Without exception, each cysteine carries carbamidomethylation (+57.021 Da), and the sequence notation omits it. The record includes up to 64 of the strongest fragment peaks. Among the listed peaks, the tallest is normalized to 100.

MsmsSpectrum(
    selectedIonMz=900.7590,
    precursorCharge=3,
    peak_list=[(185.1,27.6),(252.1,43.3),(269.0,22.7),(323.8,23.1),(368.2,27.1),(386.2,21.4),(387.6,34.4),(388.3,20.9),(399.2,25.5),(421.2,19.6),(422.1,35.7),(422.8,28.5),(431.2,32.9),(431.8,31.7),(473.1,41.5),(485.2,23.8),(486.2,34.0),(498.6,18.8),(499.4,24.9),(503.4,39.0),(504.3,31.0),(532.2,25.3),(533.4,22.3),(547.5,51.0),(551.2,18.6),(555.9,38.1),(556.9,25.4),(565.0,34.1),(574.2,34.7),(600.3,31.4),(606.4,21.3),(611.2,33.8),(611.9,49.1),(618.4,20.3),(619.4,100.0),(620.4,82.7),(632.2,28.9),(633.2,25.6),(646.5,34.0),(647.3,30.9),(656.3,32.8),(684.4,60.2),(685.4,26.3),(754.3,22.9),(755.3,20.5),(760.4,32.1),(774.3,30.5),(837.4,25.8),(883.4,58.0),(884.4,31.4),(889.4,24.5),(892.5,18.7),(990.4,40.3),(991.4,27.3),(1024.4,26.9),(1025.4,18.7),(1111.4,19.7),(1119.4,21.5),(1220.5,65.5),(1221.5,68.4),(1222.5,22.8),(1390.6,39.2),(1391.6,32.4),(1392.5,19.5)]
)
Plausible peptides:
#1 R[Label:13C(6)15N(4)]VEHNQSYSQAGITETEWTSGSSK[Label:13C(6)15N(2)], 0.99
Calculated monoisotopic mass: 2699.2542 Da; Precursor mass error: +0.4 ppm; Bond coverage: 16 of 23; Source protein: Lamina-associated polypeptide 2, isoforms beta/gamma (TMPO, P42167); Location: 216-239; Species: Homo sapiens; Order not shown by the fragments: R1-H4, Q10-A11, G21-K24
Fragment annotation:
386.2: y4+
473.1: y5+ +S
574.2: y6+ +T
760.4: y7+ +W
889.4: y8+ +E
990.4: y9+ +T
1119.4: y10+ +E
1220.5: y11+ +T
1390.6: y13+ +GI
532.2: b4+
323.8: b5++ +N
774.3: b6+ +Q
387.6: b6++
431.2: b7++ +S
1024.4: b8+ +Y
1111.4: b9+ +S
684.4: b12++ +QAG
368.2: y4-H2O+
991.4: y9+ isotope
1025.4: b8+ isotope
1391.6: y13+ isotope

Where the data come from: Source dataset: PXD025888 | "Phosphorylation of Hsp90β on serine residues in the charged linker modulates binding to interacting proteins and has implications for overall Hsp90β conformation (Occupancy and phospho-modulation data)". The sample was prepared from Homo sapiens. The instrument in this experiment was Orbitrap Fusion. Fragment tolerance: 0.5 m/z.